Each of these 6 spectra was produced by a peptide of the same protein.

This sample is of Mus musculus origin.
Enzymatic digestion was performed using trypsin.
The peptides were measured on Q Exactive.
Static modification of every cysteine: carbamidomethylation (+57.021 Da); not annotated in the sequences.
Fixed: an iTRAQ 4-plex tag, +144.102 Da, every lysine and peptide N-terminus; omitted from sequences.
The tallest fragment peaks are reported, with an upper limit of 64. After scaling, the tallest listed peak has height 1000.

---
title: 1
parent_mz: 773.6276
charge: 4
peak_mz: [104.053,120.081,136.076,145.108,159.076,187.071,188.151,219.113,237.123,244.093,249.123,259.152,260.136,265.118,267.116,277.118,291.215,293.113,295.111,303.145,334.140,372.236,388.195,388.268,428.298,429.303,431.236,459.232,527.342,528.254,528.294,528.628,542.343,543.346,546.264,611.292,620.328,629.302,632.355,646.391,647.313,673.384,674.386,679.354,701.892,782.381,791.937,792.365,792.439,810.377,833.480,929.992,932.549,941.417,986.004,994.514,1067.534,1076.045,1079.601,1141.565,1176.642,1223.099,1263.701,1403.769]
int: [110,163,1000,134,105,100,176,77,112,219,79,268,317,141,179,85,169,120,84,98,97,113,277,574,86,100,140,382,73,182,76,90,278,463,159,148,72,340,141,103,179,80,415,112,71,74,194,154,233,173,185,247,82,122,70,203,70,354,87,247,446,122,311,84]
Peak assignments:
291.215: y1
388.268: y2
833.480: y6
932.549: y7
1263.701: y10
632.355: y10²⁺
791.937: y12²⁺
528.294: y12³⁺
929.992: y14²⁺
620.328: y14³⁺
994.514: y15²⁺
1076.045: y16²⁺
1141.565: y17²⁺
1223.099: y18²⁺
260.136: b1
388.195: b3
459.232: b4
546.264: b5
647.313: b6
810.377: b7
941.417: b8
527.342: y3-NH3
701.892: y11-NH3²⁺
986.004: y15-NH3²⁺
1067.534: y16-NH3²⁺
528.254: b5-H2O
629.302: b6-H2O
792.365: b7-H2O
431.236: a4
782.381: a7
159.076: internal-AS
237.123: internal-TY-CO
249.123: internal-EF-CO
265.118: internal-TY
267.116: internal-YM-CO
277.118: internal-EF
293.113: internal-YE
295.111: internal-YM
104.053: immonium M
120.081: immonium F
136.076: immonium Y
145.108: intact tag
528.628: y12³⁺+i
792.439: y12²⁺+i
Top candidate: DAGASTYMYEFEYRPSFVSAMRPK
How sure: near certain, 99%

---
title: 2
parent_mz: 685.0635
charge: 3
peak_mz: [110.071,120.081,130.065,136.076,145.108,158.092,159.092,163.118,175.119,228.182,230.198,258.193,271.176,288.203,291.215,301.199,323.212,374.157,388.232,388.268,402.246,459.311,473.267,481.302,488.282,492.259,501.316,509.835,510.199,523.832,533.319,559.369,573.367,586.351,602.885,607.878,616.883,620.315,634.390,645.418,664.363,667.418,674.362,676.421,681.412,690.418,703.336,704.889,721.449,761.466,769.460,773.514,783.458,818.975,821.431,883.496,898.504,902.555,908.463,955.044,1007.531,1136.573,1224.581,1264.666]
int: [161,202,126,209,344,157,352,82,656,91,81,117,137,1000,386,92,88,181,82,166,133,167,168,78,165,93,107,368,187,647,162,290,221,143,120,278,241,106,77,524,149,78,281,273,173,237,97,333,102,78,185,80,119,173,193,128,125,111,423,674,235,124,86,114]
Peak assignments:
175.119: y1
288.203: y2
488.282: y4
674.362: y5
821.431: y6
908.463: y7
1007.531: y8
1136.573: y9
704.889: y10²⁺
898.504: y12²⁺
258.193: b1
645.418: b3
323.212: b3²⁺
459.311: b4²⁺
523.832: b5²⁺
573.367: b6²⁺
616.883: b7²⁺
690.418: b8²⁺
783.458: b9²⁺
818.975: b10²⁺
883.496: b11²⁺
158.092: y1-NH3
271.176: y2-NH3
607.878: b7-H2O²⁺
681.412: b8-H2O²⁺
230.198: a1
388.232: internal-KD
402.246: internal-KE
501.316: internal-KEV
120.081: immonium F
159.092: immonium W
145.108: intact tag
Top candidate: LKDKEVSFWAELR
How sure: near certain, 99%

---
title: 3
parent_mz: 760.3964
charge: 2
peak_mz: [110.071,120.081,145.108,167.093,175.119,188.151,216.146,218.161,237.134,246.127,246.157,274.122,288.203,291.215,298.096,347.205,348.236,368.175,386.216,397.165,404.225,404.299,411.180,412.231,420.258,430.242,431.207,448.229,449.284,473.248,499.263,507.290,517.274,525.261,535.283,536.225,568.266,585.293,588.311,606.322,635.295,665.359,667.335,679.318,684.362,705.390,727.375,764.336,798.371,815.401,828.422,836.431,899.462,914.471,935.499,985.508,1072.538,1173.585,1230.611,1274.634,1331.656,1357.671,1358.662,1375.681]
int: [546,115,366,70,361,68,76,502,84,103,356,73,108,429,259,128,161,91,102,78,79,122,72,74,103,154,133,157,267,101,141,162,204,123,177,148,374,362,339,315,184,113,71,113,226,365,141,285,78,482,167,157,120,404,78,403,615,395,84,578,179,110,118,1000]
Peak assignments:
175.119: y1
288.203: y2
448.229: y3
585.293: y4
684.362: y5
815.401: y6
914.471: y7
985.508: y8
1173.585: y10
1274.634: y11
246.157: b1
347.205: b2
535.283: b4
606.322: b5
705.390: b6
836.431: b7
935.499: b8
431.207: y3-NH3
568.266: y4-NH3
667.335: y5-NH3
798.371: y6-NH3
430.242: b3-H2O
517.274: b4-H2O
588.311: b5-H2O
218.161: a1
420.258: a3
507.290: a4
237.134: internal-VH
246.127: internal-CL-CO
274.122: internal-CL
298.096: internal-HC
368.175: internal-MVH
397.165: internal-VHC
411.180: internal-HCL
110.071: immonium H
145.108: intact tag
Top candidate: TTTSAVMVHCLR
How sure: near certain, 99%

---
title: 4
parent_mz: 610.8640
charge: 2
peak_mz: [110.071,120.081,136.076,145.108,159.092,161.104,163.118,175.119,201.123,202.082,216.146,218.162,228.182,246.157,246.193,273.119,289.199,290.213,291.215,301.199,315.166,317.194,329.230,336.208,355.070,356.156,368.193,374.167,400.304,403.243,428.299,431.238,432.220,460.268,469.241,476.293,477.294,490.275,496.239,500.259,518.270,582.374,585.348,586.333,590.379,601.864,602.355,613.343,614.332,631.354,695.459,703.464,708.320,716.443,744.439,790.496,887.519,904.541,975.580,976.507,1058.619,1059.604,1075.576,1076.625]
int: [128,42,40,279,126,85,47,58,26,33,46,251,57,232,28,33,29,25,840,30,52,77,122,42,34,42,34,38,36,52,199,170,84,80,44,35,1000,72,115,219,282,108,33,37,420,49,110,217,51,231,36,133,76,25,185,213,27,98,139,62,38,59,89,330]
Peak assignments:
291.215: y1
477.294: y2
590.379: y3
703.464: y4
790.496: y5
904.541: y6
975.580: y7
246.157: b1
317.194: b2
431.238: b3
518.270: b4
631.354: b5
744.439: b6
460.268: y2-NH3
887.519: y6-NH3
500.259: b4-H2O
613.343: b5-H2O
614.332: b5-NH3
218.162: a1
289.199: a2
403.243: a3
490.275: a4
716.443: a6
601.864: p-H2O²⁺
602.355: p-NH3²⁺
201.123: internal-SL
202.082: internal-NS
273.119: internal-ANS
315.166: internal-NSL
159.092: immonium W
145.108: intact tag
Top candidate: TANSLLWK
How sure: near certain, 99%

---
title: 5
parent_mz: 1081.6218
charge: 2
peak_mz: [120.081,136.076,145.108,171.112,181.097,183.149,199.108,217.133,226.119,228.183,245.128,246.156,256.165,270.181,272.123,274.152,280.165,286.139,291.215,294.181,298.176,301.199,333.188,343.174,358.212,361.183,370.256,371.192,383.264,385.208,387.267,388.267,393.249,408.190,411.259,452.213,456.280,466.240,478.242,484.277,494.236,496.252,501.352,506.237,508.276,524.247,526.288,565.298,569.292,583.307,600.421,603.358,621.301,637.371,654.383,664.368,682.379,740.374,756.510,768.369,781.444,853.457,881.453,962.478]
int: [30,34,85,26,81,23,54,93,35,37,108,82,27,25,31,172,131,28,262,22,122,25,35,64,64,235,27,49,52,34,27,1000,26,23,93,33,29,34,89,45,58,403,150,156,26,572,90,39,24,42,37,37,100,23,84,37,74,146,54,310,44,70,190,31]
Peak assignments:
291.215: y1
388.267: y2
501.352: y3
600.421: y4
756.510: y6
274.152: b1
361.183: b2
524.247: b3
621.301: b4
768.369: b5
881.453: b6
370.256: y2-H2O
343.174: b2-H2O
506.237: b3-H2O
246.156: a1
333.188: a2
496.252: a3
740.374: a5
853.457: a6
171.112: internal-PT-CO
181.097: internal-PT-H2O
199.108: internal-PT
217.133: internal-PF-CO
245.128: internal-PF
256.165: internal-GVV
272.123: internal-DGV
280.165: internal-PTV-H2O
286.139: internal-IDG
298.176: internal-PTV
358.212: internal-PFL
371.192: internal-DGVV
385.208: internal-VIDG
408.190: internal-YPF
411.259: internal-LPTV
526.288: internal-PTVID
583.307: internal-PTVIDG
120.081: immonium F
136.076: immonium Y
145.108: intact tag
Top candidate: ESYPFLPTVIDGVVLPK
How sure: near certain, 99%

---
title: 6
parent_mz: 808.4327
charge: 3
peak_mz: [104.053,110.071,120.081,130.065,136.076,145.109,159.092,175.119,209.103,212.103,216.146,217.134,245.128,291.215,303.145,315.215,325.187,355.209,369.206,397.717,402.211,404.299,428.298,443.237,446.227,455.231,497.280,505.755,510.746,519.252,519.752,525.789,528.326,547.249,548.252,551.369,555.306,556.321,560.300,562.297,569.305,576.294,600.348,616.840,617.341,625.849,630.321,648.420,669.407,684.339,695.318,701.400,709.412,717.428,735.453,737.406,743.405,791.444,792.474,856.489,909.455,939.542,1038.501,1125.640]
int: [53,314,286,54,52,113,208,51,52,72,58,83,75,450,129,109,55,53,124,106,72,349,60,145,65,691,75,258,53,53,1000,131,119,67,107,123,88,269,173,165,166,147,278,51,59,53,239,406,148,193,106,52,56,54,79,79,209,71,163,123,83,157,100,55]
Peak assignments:
291.215: y1
404.299: y2
551.369: y3
648.420: y4
735.453: y5
792.474: y6
939.542: y7
1125.640: y9
216.146: b1
315.215: b2
428.298: b3
600.348: b5
737.406: b6
369.206: b6²⁺
397.717: b7²⁺
909.455: b8
455.231: b8²⁺
1038.501: b9
519.752: b9²⁺
576.294: b10²⁺
446.227: b8-H2O²⁺
510.746: b9-H2O²⁺
684.339: b12-H2O²⁺
709.412: a6
217.134: internal-PF-CO
245.128: internal-PF
110.071: immonium H
120.081: immonium F
145.109: intact tag
Top candidate: AVIGDHGDEIFSVFGSPFLK
How sure: near certain, 99%

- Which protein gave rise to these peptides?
  Carboxylesterase 1D (Ces1d, Q8VCT4).

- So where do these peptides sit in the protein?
  TTTSAVMVHCLR (275-286), ESYPFLPTVIDGVVLPK (313-329), TANSLLWK (375-382), DAGASTYMYEFEYRPSFVSAMRPK (437-460), AVIGDHGDEIFSVFGSPFLK (461-480), LKDKEVSFWAELR (537-549).

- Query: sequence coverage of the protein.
  They cover 94 of 565 residues (17%).